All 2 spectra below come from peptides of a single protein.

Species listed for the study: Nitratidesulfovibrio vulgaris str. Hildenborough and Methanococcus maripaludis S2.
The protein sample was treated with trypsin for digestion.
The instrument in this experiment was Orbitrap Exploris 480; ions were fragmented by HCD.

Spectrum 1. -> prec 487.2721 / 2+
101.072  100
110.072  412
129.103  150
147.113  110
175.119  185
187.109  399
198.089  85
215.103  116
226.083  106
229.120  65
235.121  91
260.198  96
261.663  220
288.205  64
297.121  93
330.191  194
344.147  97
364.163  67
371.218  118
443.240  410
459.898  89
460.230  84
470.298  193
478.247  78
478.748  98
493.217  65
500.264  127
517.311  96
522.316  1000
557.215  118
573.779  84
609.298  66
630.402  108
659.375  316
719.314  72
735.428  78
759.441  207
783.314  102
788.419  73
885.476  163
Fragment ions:
187.109 → a2+
759.441 → y6+
470.298 → internal-VEIK
129.103 → y1-H2O+
371.218 → y6-H2O++
215.103 → b2+
147.113 → y1+
630.402 → y5+
101.072 → immonium Q
344.147 → b3+
517.311 → y4+
Suggested sequence: DVEIKQNK, very high
Another precursor seems to contribute: QNAM[+15.9949]NPEHPHIR (3+), giving y1+ 175.119, y2+ 288.205, y4+ 522.316, y5+ 659.375, y6+ 788.419, y7+ 885.476

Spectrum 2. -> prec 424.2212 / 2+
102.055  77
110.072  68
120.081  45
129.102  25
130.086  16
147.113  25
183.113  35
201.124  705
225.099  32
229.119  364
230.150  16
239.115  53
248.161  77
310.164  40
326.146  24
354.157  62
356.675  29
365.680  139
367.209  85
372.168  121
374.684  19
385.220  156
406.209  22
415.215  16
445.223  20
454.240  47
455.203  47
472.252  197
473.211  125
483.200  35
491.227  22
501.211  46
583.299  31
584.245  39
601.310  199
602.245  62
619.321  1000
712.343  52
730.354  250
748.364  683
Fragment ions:
619.321 → y5+
201.124 → a2+
748.364 → y6+
229.119 → b2+
730.354 → y6-H2O+
601.310 → y5-H2O+
472.252 → y4+
385.220 → y3+
365.680 → y6-H2O++
372.168 → internal-FSH
367.209 → y3-H2O+
102.055 → immonium E
248.161 → y2+
110.072 → immonium H
354.157 → internal-FSH-H2O
239.115 → internal-HT
454.240 → y4-H2O+
501.211 → internal-EFSH
120.081 → immonium F
310.164 → y5++
225.099 → internal-SH
129.102 → y1-H2O+
147.113 → y1+
326.146 → internal-SHT
374.684 → y6++
230.150 → y2-H2O+
415.215 → p-H2O++
130.086 → y1-NH3+
Suggested sequence: VEFSHTK, very high

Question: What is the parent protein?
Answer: Large ribosomal subunit protein eL43 (rpl37ae, Q6M0M1, Methanococcus maripaludis).

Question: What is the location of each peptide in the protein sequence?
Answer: VEFSHTK (2-8), DVEIKQNK (30-37).

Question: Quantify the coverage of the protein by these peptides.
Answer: Coverage 16% (15/96 residues).